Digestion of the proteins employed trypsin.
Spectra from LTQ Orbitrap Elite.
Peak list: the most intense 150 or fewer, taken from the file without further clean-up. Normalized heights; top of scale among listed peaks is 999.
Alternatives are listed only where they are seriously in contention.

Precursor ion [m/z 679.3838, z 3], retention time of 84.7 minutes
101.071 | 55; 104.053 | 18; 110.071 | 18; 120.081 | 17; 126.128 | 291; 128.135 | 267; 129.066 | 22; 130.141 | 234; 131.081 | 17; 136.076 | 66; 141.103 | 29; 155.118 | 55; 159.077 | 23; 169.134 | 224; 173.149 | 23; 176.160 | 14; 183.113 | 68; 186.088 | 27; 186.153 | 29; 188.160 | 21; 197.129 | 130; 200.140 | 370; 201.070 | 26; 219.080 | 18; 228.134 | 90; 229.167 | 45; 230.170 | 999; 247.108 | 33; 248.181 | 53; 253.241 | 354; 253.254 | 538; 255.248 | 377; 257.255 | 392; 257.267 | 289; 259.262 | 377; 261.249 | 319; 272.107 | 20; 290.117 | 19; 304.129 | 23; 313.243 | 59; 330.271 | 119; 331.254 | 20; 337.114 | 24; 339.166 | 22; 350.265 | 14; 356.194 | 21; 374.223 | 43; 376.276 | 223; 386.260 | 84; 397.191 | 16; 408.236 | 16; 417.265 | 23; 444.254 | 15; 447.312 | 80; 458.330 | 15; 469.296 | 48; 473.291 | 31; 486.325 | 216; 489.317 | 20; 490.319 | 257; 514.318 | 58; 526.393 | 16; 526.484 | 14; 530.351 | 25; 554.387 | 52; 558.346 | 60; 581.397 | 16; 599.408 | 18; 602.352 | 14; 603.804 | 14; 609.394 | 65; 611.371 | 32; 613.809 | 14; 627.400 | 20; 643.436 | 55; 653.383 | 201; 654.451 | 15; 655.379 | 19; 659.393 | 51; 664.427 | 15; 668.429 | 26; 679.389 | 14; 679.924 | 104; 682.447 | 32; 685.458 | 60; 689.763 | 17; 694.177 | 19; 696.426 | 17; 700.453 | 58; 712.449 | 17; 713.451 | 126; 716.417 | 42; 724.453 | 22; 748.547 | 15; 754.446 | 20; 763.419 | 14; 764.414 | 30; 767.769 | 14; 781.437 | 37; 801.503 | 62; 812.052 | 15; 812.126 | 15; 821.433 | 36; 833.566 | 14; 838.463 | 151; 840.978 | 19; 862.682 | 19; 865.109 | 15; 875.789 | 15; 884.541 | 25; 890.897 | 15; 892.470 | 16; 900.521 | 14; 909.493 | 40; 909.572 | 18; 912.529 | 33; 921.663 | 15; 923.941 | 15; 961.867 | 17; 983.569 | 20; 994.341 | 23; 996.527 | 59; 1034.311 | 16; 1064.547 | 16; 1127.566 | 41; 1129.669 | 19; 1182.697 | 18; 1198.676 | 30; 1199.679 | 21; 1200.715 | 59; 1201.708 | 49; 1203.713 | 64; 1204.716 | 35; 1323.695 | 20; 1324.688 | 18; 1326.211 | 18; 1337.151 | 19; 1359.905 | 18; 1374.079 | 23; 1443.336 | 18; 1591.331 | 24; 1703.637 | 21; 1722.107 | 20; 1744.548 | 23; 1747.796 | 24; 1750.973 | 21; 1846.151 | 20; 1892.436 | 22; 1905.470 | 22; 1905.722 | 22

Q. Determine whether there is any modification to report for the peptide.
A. Affirmative: a TMT 6/10/11-plex tag on K4 and a TMT 6/10/11-plex tag on K14.

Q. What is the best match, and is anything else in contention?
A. NLQK(+229.16)PVMSAGQYNK(+229.16)
Chance of being right: 0.99

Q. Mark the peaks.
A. y1 376.276; y2 490.319; y3 653.383; y4 781.437; y5 838.463; y6 909.493; y7 996.527; y8 1127.566; y10 1323.695; y11^2 840.978; b2 228.134; b3 356.194; b4 713.451; b6 909.572; b9 1198.676; y2-17 473.291; y4-17 764.414; y5-17 821.433; y6-17 892.470; b3-17 339.166; b4-17 696.426; a2 200.140; a4 685.458; int(MSA-18) 272.107; int(MSA) 290.117; int(K(+229.16)PV) 554.387; int(LQK(+229.16)) 599.408; int(QK(+229.16)PV) 682.447; immonium Q 101.071; immonium M 104.053; immonium Y 136.076; tag ion 230.170; reporter ion 126.128; reporter ion 128.135; reporter ion 130.141; b9 isotope 1199.679; y10 isotope 1324.688

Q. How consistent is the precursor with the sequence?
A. Expected m/z 679.3836; deviation +0.3 ppm.

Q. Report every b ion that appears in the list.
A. b2, b3, b4, b6 and b9.

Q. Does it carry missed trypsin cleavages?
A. No site was missed.

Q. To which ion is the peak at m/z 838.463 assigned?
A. That's y5 at m/z 838.463, in other words the last 5 residues (GQYNK), charge 1+.